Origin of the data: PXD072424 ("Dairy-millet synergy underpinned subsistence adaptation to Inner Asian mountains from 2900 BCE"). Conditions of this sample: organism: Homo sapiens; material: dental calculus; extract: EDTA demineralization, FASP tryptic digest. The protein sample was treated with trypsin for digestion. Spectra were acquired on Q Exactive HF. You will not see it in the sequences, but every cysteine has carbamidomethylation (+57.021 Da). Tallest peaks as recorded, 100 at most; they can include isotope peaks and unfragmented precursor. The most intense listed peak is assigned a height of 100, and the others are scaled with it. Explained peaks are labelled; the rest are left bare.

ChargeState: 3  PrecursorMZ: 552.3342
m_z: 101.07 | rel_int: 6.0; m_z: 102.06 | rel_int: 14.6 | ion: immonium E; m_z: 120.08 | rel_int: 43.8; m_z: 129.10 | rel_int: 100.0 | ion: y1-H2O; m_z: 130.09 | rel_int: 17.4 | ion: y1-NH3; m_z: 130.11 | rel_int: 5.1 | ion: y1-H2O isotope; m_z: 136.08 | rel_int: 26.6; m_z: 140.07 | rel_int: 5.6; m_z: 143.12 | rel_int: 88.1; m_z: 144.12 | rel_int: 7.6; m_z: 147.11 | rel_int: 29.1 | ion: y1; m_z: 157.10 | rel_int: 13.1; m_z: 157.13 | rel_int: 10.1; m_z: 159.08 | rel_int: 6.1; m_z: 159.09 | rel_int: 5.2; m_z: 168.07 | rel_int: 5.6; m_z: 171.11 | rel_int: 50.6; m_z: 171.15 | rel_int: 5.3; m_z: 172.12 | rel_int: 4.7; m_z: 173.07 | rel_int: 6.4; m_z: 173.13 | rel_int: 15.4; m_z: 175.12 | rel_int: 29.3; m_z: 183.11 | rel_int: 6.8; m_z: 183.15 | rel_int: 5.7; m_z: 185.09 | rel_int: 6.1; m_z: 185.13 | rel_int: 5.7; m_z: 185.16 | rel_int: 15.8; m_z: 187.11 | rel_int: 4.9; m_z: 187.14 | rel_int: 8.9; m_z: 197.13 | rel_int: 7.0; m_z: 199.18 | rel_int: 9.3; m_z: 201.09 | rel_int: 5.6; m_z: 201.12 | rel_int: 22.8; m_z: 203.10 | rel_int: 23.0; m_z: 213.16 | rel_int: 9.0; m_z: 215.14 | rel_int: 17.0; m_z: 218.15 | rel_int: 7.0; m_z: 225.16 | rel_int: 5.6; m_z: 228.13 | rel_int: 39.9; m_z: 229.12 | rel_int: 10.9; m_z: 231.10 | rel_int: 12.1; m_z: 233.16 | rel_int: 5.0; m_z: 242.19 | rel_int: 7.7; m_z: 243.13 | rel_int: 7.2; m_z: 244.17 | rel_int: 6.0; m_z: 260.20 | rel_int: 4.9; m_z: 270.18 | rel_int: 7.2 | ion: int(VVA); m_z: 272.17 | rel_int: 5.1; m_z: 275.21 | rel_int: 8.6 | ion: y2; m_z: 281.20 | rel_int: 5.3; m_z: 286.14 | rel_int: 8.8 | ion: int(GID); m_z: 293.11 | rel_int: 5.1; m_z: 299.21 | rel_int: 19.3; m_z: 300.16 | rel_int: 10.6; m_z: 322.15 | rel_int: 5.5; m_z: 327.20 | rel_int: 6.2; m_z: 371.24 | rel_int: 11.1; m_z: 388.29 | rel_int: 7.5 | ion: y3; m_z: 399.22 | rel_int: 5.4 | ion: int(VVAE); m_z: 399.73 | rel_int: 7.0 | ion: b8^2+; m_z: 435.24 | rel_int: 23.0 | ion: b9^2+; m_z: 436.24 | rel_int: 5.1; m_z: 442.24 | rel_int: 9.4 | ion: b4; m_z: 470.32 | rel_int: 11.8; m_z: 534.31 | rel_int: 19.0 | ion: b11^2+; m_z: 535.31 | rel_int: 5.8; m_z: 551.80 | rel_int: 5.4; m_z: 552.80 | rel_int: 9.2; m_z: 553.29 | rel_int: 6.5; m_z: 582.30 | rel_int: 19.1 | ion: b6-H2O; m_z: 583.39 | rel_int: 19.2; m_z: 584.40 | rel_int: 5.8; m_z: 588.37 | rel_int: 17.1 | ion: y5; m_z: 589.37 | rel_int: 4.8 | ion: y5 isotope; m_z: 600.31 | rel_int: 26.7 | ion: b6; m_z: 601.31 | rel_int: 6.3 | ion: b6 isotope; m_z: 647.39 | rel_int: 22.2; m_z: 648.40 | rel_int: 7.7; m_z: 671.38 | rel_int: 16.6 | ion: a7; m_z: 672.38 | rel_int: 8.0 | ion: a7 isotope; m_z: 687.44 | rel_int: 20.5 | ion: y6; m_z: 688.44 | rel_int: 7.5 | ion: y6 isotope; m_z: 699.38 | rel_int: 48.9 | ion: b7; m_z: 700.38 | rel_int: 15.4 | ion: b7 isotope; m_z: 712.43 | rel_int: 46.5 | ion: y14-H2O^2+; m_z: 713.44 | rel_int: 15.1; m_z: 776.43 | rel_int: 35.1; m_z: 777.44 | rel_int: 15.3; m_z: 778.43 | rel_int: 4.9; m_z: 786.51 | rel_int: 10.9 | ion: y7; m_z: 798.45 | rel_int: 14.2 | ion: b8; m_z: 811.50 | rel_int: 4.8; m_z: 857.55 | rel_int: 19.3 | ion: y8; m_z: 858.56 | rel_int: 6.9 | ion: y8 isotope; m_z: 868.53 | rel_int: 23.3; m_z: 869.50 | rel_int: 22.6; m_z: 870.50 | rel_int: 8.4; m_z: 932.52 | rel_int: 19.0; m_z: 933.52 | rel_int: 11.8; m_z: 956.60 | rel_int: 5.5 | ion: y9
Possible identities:
* RGIDASVVAVVAELKK	near certain, 99%
Modified residues: none
Formula: C73H131N21O22
Monoisotopic mass: 1653.9778 Da
Share of listed intensity explained: 38%
Bond coverage: 10 of 15
Measured neutral mass: 1653.981 Da
Residues whose order the peaks leave open: R1-D4, A5-S6, A12-E13